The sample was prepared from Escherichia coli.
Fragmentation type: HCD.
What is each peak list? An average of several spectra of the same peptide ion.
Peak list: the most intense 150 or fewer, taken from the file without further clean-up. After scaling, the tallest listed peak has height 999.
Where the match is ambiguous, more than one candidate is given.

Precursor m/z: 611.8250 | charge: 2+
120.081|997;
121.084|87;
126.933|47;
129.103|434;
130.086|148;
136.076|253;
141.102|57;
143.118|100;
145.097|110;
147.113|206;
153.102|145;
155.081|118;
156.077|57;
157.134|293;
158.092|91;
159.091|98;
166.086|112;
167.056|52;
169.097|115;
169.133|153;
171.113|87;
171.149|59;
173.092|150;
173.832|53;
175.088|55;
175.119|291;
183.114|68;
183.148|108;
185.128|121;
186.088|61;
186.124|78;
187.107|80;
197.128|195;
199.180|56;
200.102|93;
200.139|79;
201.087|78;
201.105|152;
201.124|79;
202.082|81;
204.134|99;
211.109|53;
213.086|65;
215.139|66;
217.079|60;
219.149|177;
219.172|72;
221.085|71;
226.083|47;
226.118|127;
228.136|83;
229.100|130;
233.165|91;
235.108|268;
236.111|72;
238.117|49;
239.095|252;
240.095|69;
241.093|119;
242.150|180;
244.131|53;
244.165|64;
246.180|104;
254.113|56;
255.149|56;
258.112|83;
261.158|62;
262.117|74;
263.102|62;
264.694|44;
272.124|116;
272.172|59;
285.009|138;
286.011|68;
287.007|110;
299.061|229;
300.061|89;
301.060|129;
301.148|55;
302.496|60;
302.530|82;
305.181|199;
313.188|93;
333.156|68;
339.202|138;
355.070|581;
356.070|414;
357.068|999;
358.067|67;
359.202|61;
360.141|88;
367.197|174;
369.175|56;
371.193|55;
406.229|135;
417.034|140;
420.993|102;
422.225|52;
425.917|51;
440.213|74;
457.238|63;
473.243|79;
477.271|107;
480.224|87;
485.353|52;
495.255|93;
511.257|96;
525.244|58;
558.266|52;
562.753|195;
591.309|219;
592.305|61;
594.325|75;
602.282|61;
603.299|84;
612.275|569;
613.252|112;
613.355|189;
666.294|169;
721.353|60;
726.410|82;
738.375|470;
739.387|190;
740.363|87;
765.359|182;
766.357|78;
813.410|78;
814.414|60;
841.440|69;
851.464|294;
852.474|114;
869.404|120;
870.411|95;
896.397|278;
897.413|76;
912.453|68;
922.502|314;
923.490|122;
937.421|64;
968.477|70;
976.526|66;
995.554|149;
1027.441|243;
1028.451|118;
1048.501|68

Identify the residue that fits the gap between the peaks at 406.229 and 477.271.
The peaks are 71.042 apart, matching alanine (A) with residue mass 71.037.

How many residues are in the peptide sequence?
The peptide is 12 residues long.

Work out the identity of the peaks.
y1 +K (147.113), y2 +G (204.134), y3 +T (305.181), y4 +T (406.229), y5 +A (477.271), y6 +N (591.309), y7 +F (738.375), y8 +I (851.464), y9 +A (922.502), b2 +SN (202.082), b3 +V (301.148), y1-H2O (129.103), y1-NH3 (130.086), y2-H2O (186.124), y2-NH3 (187.107), y7-NH3 (721.353), int. FNA (333.156), Imm-F (120.081), Imm-F 13C (121.084), y6 13C (592.305), y7 13C (739.387), y8 13C (852.474), y9 13C (923.490)

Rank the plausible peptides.
SNVAIFNATTGK (prob. 99%)

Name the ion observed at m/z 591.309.
The ion at m/z 591.309 is y6, corresponding to the last 6 residues (NATTGK), charge 1+.

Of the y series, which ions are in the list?
y1, y2, y3, y4, y5, y6, y7, y8 and y9.